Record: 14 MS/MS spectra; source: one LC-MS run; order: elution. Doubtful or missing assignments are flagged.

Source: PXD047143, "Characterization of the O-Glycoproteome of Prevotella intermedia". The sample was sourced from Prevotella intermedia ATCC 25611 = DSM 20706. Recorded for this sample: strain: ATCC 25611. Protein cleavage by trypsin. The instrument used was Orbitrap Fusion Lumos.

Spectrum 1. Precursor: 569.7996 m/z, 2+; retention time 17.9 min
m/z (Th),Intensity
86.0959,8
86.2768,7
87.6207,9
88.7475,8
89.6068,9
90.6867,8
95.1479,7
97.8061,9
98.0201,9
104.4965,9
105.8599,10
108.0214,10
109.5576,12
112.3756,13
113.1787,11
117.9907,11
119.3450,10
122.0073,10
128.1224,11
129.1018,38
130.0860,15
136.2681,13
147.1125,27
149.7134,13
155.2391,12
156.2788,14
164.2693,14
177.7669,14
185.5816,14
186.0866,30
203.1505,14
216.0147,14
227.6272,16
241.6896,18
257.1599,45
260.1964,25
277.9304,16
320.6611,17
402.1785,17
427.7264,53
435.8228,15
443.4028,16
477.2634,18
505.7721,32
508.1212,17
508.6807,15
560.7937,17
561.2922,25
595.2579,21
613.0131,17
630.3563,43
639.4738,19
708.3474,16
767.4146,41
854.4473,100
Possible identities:
  GAGVSHNQQIK - very high
Calculated monoisotopic mass: 1137.5891 Da; Share of listed intensity explained: 46%; Backbone bonds with an ion: 7 of 10; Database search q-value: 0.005
Marked peaks:
mz,ion
86.0959,Imm-L/I
129.1018,y1-H2O
130.0860,y1-NH3
147.1125,y1
186.0866,b3
260.1964,y2
427.7264,y7^2+
477.2634,y8^2+
505.7721,y9^2+
560.7937,prec-H2O^2+
561.2922,prec-NH3^2+
630.3563,y5
767.4146,y6
854.4473,y7

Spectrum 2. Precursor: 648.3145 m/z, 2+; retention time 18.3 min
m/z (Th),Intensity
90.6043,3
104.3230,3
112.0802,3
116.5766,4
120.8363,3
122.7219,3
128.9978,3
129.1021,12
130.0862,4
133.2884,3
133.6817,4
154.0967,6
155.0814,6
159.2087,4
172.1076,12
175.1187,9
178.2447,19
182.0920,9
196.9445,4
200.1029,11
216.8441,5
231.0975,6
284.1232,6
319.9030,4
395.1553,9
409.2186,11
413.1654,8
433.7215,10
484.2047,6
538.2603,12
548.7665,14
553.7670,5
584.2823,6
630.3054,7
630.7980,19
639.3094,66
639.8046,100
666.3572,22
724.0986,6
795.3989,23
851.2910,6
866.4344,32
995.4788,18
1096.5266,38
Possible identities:
  QATEAEKEYAR - very high
Calculated monoisotopic mass: 1294.6153 Da; Share of listed intensity explained: 74%; Backbone bonds with an ion: 9 of 10; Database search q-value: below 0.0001
Marked peaks:
mz,ion
172.1076,a2
175.1187,y1
182.0920,b2-H2O
200.1029,b2
231.0975,internal-TE
284.1232,b3-NH3
409.2186,y3
413.1654,b4-NH3
433.7215,y7^2+
484.2047,b5-NH3
538.2603,y4
548.7665,y9^2+
584.2823,y10^2+
639.3094,prec-H2O^2+
639.8046,prec-NH3^2+
666.3572,y5
795.3989,y6
866.4344,y7
995.4788,y8
1096.5266,y9

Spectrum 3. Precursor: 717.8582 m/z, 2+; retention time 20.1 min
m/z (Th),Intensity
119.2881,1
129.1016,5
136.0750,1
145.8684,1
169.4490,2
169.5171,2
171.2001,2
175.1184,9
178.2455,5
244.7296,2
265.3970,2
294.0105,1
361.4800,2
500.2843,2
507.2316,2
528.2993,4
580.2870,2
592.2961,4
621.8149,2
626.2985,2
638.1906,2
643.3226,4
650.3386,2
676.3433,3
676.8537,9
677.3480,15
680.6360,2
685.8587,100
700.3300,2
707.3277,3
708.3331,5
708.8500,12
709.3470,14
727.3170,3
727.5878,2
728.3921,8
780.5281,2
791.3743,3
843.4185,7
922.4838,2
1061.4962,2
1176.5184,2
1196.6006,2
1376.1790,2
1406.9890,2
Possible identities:
  KGNSLIDDM(+15.99)NRR - high
Calculated monoisotopic mass: 1433.7045 Da; Share of listed intensity explained: 65%; Backbone bonds with an ion: 4 of 11; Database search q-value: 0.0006
Marked peaks:
mz,ion
175.1184,y1
500.2843,b5
528.2993,y4-CH4SO
592.2961,y4
643.3226,y5-CH4SO
685.8587,prec-CH4SO^2+
707.3277,y5
708.8500,prec-H2O^2+
709.3470,prec-NH3^2+
728.3921,b7
843.4185,b8
1196.6006,b11-CH4SO

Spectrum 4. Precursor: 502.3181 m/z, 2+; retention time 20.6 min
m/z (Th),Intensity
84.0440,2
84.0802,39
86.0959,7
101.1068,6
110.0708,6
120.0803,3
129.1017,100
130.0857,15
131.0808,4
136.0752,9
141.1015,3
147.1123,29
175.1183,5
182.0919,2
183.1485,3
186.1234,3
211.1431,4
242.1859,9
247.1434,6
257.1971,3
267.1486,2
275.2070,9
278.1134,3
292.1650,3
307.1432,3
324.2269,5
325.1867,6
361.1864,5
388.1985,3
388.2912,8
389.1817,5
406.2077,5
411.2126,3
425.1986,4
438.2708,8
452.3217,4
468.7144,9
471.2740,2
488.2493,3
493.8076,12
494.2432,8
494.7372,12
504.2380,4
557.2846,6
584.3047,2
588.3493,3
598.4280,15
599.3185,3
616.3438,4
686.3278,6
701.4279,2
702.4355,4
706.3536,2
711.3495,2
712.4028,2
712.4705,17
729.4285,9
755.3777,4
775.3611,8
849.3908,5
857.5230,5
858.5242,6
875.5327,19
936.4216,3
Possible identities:
  KYNPILKK - very high
Calculated monoisotopic mass: 1002.6226 Da; Share of listed intensity explained: 70%; Backbone bonds with an ion: 6 of 7; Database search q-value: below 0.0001; From protein: Large ribosomal subunit protein bL33 (rpmG, A0A0H5B4H4)
Marked peaks:
mz,ion
84.0802,Imm-K-NH3
86.0959,Imm-L/I
101.1068,a1
129.1017,y1-H2O
130.0857,y1-NH3
136.0752,Imm-Y
147.1123,y1
257.1971,y2-H2O
275.2070,y2
292.1650,b2
324.2269,internal-PIL
325.1867,internal-NPI
388.1985,b3-H2O
388.2912,y3
389.1817,b3-NH3
406.2077,b3
438.2708,y7^2+
452.3217,internal-PILK
488.2493,internal-YNPI
493.8076,prec-NH3^2+
588.3493,a5
598.4280,y5
599.3185,b5-NH3
616.3438,b5
712.4028,b6-NH3
712.4705,y6
729.4285,b6
857.5230,b7
875.5327,y7

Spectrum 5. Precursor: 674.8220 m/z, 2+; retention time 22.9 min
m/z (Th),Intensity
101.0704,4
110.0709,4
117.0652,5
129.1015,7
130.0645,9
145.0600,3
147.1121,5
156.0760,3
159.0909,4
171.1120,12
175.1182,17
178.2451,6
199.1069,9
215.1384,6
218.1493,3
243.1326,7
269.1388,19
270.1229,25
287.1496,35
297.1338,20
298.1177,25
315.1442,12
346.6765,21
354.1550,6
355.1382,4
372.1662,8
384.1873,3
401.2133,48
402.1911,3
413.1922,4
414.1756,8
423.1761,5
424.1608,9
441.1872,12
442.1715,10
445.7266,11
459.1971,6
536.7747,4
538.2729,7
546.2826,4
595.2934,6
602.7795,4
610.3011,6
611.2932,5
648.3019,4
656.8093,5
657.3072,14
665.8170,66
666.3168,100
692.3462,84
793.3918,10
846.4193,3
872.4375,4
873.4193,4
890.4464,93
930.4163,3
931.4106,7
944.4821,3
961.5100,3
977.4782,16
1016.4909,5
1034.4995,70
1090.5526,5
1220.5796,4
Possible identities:
  QWGSPTPGHPER - very high
Calculated monoisotopic mass: 1347.6320 Da; Share of listed intensity explained: 81%; Backbone bonds with an ion: 10 of 11; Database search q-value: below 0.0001
Marked peaks:
mz,ion
101.0704,a1
110.0709,Imm-H
117.0652,internal-GS-CO
145.0600,internal-GS
159.0909,Imm-W
171.1120,internal-PT-CO
175.1182,y1
199.1069,internal-PT
287.1496,a2
297.1338,b2-H2O
298.1177,b2-NH3
315.1442,b2
346.6765,y6^2+
354.1550,b3-H2O
355.1382,b3-NH3
372.1662,b3
384.1873,y3-NH3
401.2133,y3
441.1872,b4-H2O
442.1715,b4-NH3
445.7266,y8^2+
459.1971,b4
538.2729,y4
595.2934,y5
665.8170,prec-H2O^2+
666.3168,prec-H2O^2+ isotope
692.3462,y6
793.3918,y7
872.4375,y8-H2O
873.4193,y8-NH3
890.4464,y8
930.4163,b9-H2O
931.4106,b9-NH3
977.4782,y9
1016.4909,y10-H2O
1034.4995,y10
1220.5796,y11

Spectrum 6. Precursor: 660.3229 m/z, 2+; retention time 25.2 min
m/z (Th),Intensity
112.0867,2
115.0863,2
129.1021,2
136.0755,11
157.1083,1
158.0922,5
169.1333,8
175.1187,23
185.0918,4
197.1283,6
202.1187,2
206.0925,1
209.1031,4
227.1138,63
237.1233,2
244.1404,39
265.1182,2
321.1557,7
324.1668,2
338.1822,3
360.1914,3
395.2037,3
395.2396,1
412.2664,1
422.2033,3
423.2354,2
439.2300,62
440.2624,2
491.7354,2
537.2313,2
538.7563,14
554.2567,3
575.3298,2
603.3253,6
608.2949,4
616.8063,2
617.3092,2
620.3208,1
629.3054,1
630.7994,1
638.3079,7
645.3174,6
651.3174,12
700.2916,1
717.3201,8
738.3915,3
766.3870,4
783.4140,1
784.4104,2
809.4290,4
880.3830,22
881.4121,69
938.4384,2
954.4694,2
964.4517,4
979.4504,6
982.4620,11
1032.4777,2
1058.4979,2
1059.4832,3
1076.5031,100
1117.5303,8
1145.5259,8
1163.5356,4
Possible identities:
  SRPVYYDTYR - very high
Calculated monoisotopic mass: 1318.6306 Da; Share of listed intensity explained: 92%; Backbone bonds with an ion: 9 of 9; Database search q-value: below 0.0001
Marked peaks:
mz,ion
112.0867,Imm-R-NH3
136.0755,Imm-Y
157.1083,y1-H2O
158.0922,y1-NH3
169.1333,internal-PV-CO
175.1187,y1
197.1283,internal-PV
227.1138,b2-NH3
237.1233,internal-TY-CO
244.1404,b2
265.1182,internal-TY
321.1557,y2-NH3
324.1668,b3-NH3
338.1822,y2
360.1914,internal-PVY
412.2664,a4
422.2033,y3-NH3
423.2354,b4-NH3
439.2300,y3
440.2624,b4
491.7354,b8^2+
537.2313,y4-NH3
538.7563,y8^2+
554.2567,y4
575.3298,a5
603.3253,b5
608.2949,y9-NH3^2+
616.8063,y9^2+
617.3092,y9^2+ isotope
651.3174,prec-H2O^2+
700.2916,y5-NH3
717.3201,y5
738.3915,a6
766.3870,b6
880.3830,y6
881.4121,b7
954.4694,a8
964.4517,b8-H2O
979.4504,y7
982.4620,b8
1058.4979,y8-H2O
1059.4832,y8-NH3
1076.5031,y8
1117.5303,a9
1145.5259,b9

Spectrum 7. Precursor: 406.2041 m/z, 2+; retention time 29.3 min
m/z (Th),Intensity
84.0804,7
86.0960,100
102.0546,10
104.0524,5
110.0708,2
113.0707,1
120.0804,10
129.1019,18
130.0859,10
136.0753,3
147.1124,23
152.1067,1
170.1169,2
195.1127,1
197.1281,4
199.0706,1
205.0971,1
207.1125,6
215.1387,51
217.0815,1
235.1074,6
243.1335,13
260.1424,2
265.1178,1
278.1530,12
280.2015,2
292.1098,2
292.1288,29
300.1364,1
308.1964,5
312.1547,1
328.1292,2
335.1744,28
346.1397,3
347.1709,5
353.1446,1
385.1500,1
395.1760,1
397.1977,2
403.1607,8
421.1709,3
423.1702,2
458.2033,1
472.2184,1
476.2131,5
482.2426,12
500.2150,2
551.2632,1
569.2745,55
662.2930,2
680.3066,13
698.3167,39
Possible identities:
  LESFGMK - very high
Calculated monoisotopic mass: 810.3946 Da; Share of listed intensity explained: 89%; Backbone bonds with an ion: 6 of 6; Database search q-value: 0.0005
Marked peaks:
mz,ion
84.0804,Imm-K-NH3
86.0960,Imm-L/I
102.0546,Imm-E
104.0524,Imm-M
120.0804,Imm-F
129.1019,y1-H2O
130.0859,y1-NH3
147.1124,y1
199.0706,internal-ES-H2O
205.0971,internal-FG
207.1125,internal-SF-CO
215.1387,a2
217.0815,internal-ES
235.1074,internal-SF
243.1335,b2
260.1424,y2-H2O
278.1530,y2
292.1288,internal-SFG
312.1547,b3-H2O
335.1744,y3
397.1977,prec-H2O^2+
421.1709,internal-ESFG
423.1702,internal-SFGM
482.2426,y4
551.2632,y5-H2O
569.2745,y5
680.3066,y6-H2O
698.3167,y6

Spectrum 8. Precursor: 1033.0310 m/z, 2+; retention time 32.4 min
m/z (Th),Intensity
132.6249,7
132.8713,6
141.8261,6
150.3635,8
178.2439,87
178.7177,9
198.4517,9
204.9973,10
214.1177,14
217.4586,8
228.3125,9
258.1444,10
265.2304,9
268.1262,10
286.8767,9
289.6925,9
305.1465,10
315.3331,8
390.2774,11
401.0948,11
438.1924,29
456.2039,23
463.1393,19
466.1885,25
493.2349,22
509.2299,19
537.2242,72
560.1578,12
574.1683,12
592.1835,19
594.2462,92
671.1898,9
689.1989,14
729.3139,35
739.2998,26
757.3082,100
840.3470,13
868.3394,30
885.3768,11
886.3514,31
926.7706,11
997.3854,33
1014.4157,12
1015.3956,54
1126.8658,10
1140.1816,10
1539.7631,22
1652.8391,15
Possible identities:
  VNAQISETNSIKEEYIAR - low
Marked peaks:
mz,ion
214.1177,b2
268.1262,b3-NH3
1539.7631,y13
1652.8391,y14

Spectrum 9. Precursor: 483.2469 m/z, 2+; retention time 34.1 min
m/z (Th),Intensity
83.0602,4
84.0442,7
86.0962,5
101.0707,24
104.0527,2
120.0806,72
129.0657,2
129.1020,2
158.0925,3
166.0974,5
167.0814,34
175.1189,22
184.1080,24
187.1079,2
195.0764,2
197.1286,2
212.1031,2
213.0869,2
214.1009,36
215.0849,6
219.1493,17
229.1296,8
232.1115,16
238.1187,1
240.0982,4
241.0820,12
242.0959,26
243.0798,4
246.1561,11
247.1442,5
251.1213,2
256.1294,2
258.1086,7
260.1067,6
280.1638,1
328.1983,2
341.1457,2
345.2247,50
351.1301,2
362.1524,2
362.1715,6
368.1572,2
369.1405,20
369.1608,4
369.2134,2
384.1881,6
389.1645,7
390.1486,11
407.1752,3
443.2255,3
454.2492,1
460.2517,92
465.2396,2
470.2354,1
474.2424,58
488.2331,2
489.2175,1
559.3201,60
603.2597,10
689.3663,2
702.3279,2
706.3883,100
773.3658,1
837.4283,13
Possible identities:
  QMFVDVAR - very high
Calculated monoisotopic mass: 964.4800 Da; Share of listed intensity explained: 77%; Backbone bonds with an ion: 7 of 7; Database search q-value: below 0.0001
Marked peaks:
mz,ion
84.0442,Imm-Q-NH3
101.0707,a1
104.0527,Imm-M
120.0806,Imm-F
158.0925,y1-NH3
175.1189,y1
219.1493,internal-FV-CO
229.1296,y2-NH3
232.1115,a2
242.0959,b2-H2O
243.0798,b2-NH3
246.1561,y2
247.1442,internal-FV
260.1067,b2
280.1638,y5^2+
328.1983,y3-NH3
345.2247,y3
362.1715,internal-FVD
389.1645,b3-H2O
390.1486,b3-NH3
407.1752,b3
443.2255,y4-NH3
460.2517,y4
474.2424,prec-H2O^2+
488.2331,b4-H2O
489.2175,b4-NH3
559.3201,y5
603.2597,b5-H2O
689.3663,y6-NH3
702.3279,b6-H2O
706.3883,y6
773.3658,b7-H2O
837.4283,y7

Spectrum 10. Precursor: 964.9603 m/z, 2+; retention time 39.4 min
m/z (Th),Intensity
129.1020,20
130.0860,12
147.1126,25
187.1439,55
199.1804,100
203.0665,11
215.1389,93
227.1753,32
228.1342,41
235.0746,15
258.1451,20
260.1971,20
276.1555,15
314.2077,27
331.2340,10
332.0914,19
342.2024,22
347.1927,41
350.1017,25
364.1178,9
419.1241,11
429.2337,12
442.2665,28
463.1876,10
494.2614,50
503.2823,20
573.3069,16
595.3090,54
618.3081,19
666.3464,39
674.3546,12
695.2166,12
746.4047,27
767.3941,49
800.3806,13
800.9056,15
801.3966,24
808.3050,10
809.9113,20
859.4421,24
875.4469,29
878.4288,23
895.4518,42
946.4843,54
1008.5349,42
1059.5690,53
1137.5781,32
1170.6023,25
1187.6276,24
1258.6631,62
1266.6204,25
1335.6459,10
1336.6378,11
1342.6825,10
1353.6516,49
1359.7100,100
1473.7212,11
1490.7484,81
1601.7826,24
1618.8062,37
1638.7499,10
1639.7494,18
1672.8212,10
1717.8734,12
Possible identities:
  LIDSM(+15.99)SEELQTATFAEK - very high
Calculated monoisotopic mass: 1927.9085 Da; Share of listed intensity explained: 45%; Backbone bonds with an ion: 15 of 16; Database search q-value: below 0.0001
Marked peaks:
mz,ion
129.1020,y1-H2O
130.0860,y1-NH3
147.1126,y1
199.1804,a2
227.1753,b2
258.1451,y2-H2O
276.1555,y2
314.2077,a3
332.0914,internal-DSM(+15.99)-H2O
342.2024,b3
347.1927,y3
350.1017,internal-DSM(+15.99)
364.1178,internal-M(+15.99)SE
429.2337,b4
463.1876,internal-IDSM(+15.99)
494.2614,y4
595.3090,y5
666.3464,y6
767.3941,y7
878.4288,y8-NH3
895.4518,y8
1008.5349,y9
1137.5781,y10
1266.6204,y11
1335.6459,y12-H2O
1336.6378,y12-NH3
1353.6516,y12
1638.7499,y15-CH4SO
1639.7494,y15-CH4SO isotope

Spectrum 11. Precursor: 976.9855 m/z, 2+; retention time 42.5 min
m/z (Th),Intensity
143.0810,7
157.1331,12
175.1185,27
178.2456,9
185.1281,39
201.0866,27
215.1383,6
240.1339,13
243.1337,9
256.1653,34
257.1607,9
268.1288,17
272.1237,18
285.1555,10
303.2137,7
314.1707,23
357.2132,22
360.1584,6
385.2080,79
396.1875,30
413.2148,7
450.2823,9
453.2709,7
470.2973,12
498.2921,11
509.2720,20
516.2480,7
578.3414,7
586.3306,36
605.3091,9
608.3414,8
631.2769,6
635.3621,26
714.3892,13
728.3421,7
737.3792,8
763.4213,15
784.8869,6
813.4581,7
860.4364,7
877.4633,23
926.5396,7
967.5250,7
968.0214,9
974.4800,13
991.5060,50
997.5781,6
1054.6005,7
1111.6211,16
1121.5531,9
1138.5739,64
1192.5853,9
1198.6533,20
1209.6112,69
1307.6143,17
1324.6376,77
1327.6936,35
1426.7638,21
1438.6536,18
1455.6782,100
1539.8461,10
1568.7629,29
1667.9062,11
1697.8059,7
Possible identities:
  LAAEIMDAFNNQGGAFKR - very high
Calculated monoisotopic mass: 1951.9574 Da; Share of listed intensity explained: 72%; Backbone bonds with an ion: 15 of 17; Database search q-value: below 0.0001
Marked peaks:
mz,ion
143.0810,internal-AA
157.1331,a2
175.1185,y1
185.1281,b2
201.0866,internal-AE
215.1383,internal-EI-CO
243.1337,internal-EI
256.1653,b3
272.1237,internal-AAE
303.2137,y2
314.1707,internal-AEI
357.2132,a4
360.1584,internal-IMD
385.2080,b4
450.2823,y3
470.2973,a5
498.2921,b5
578.3414,y5
605.3091,y11^2+
635.3621,y6
728.3421,y13^2+
763.4213,y7
784.8869,y14^2+
860.4364,y8-NH3
877.4633,y8
974.4800,y9-NH3
991.5060,y9
1121.5531,y10-NH3
1138.5739,y10
1192.5853,y11-NH3
1209.6112,y11
1307.6143,y12-NH3
1324.6376,y12
1438.6536,y13-NH3
1455.6782,y13
1568.7629,y14
1697.8059,y15

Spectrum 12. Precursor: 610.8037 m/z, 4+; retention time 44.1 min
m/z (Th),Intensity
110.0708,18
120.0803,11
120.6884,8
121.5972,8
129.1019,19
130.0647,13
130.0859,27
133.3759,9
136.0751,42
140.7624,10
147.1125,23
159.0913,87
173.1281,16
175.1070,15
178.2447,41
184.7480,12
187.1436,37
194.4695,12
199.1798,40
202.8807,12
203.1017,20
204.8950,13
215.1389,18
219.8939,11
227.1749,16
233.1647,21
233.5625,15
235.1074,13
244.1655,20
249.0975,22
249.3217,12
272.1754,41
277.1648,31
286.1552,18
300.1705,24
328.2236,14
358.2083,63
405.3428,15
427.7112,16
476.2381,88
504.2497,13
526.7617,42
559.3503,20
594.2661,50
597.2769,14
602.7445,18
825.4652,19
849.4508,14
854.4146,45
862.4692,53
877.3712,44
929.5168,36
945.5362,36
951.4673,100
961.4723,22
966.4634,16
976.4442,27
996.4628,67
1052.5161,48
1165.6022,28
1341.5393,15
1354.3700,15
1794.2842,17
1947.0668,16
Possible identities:
  TTDGKDMQVWIITPPHFDPNK - high
Calculated monoisotopic mass: 2439.1893 Da; Share of listed intensity explained: 57%; Backbone bonds with an ion: 9 of 20; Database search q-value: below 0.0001
Marked peaks:
mz,ion
110.0708,Imm-H
120.0803,Imm-F
129.1019,y1-H2O
130.0859,y1-NH3
147.1125,y1
159.0913,Imm-W
175.1070,a2
187.1436,internal-IT-CO
199.1798,internal-II-CO
203.1017,b2
215.1389,internal-IT
227.1749,internal-II
272.1754,internal-WI-CO
286.1552,internal-VW
300.1705,internal-WI
328.2236,internal-IIT
358.2083,y3
427.7112,y7^2+
476.2381,y8^2+
526.7617,y9^2+
594.2661,internal-PPHFD
854.4146,y7
877.3712,b8
951.4673,y8
976.4442,b9
1052.5161,y9
1165.6022,y10

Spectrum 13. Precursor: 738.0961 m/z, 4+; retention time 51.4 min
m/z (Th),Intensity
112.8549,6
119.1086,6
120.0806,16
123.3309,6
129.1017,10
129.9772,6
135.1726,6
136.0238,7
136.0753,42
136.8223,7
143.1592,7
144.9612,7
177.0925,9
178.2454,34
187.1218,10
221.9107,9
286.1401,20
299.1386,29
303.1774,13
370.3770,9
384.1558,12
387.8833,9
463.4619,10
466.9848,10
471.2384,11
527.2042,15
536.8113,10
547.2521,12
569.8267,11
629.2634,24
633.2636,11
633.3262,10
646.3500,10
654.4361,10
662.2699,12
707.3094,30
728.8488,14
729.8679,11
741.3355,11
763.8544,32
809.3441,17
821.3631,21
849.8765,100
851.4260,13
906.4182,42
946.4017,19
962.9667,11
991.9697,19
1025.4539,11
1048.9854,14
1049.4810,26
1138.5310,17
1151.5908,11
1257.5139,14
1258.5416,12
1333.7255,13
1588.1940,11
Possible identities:
  YYGVEQIDGLLGDLGVSSHHFDDEQR - very high
Calculated monoisotopic mass: 2948.3577 Da; Share of listed intensity explained: 59%; Backbone bonds with an ion: 14 of 25; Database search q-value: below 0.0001; From protein: Ribosomal RNA small subunit methyltransferase H (rsmH, A0A2G9IGQ6)
Marked peaks:
mz,ion
120.0806,Imm-F
136.0753,Imm-Y
286.1401,internal-GVE
299.1386,a2
303.1774,y2
384.1558,b3
547.2521,y4
629.2634,y10^2+
662.2699,y5
707.3094,y12^2+
763.8544,y13^2+
809.3441,y6
821.3631,y14^2+
849.8765,y15^2+
906.4182,y16^2+
946.4017,y7
962.9667,y17^2+
1025.4539,b9
1048.9854,y19^2+
1049.4810,y19^2+ isotope
1138.5310,b10
1257.5139,y10

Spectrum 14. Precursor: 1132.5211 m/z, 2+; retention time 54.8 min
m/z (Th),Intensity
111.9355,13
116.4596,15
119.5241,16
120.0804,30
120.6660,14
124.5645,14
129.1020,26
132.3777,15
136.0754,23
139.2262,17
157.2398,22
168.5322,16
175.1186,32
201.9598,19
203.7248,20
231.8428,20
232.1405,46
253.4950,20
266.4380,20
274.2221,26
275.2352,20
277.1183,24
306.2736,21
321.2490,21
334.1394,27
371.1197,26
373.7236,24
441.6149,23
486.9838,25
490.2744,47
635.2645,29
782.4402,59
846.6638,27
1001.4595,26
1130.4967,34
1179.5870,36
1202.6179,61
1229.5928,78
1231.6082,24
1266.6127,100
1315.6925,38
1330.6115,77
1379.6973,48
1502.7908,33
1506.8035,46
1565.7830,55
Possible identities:
  FEGETAWLSLEQM(+15.99)SM(+15.99)LFGR - high
Calculated monoisotopic mass: 2263.0289 Da; Share of listed intensity explained: 39%; Backbone bonds with an ion: 8 of 18; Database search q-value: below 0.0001
Marked peaks:
mz,ion
120.0804,Imm-F
175.1186,y1
232.1405,y2
277.1183,b2
334.1394,b3
635.2645,b6
1001.4595,y8
1130.4967,y9
1179.5870,y10-CH4SO
1266.6127,y11-CH4SO
1330.6115,y11
1379.6973,y12-CH4SO
1565.7830,y13-CH4SO